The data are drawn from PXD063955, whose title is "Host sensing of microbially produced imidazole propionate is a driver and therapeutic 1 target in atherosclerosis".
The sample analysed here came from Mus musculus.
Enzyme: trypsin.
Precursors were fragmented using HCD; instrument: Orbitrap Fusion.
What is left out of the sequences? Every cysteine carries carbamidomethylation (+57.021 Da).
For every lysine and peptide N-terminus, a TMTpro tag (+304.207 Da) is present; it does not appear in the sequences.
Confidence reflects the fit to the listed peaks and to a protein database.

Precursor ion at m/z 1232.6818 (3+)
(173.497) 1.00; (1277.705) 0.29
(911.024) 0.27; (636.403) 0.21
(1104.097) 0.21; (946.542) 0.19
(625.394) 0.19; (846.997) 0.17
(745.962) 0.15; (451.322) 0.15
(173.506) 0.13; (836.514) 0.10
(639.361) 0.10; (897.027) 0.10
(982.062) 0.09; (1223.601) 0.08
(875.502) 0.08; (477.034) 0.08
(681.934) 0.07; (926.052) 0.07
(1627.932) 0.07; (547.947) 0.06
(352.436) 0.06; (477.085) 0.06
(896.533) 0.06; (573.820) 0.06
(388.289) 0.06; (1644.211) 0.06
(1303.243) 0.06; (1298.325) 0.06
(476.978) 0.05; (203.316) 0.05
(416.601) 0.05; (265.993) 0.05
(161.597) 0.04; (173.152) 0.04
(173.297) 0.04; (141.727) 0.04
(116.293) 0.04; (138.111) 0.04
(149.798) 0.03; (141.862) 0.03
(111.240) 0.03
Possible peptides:
* KGLQVDLQSDGAAAEDIVPSEQSLGQK	0.99
Molecular formula: C141[13C]21H270N36[15N]6O54 | Calculated monoisotopic mass: 3695.0199 Da | Mass error: +1.0 ppm | Organism: Mus musculus | Measured neutral mass: 3695.024 Da
Assigned peaks:
| m/z | ion |
|---|---|
| 451.322 | y1 |
| 625.394 | b6(2+) |
| 636.403 | y3 |
| 639.361 | y9(2+) |
| 681.934 | b7(2+) |
| 745.962 | b8(2+) |
| 836.514 | y5 |
| 846.997 | b10(2+) |
| 875.502 | b11(2+) |
| 911.024 | b12(2+) |
| 946.542 | b13(2+) |
| 982.062 | b14(2+) |
| 1104.097 | b16(2+) |
| 1277.705 | y9 |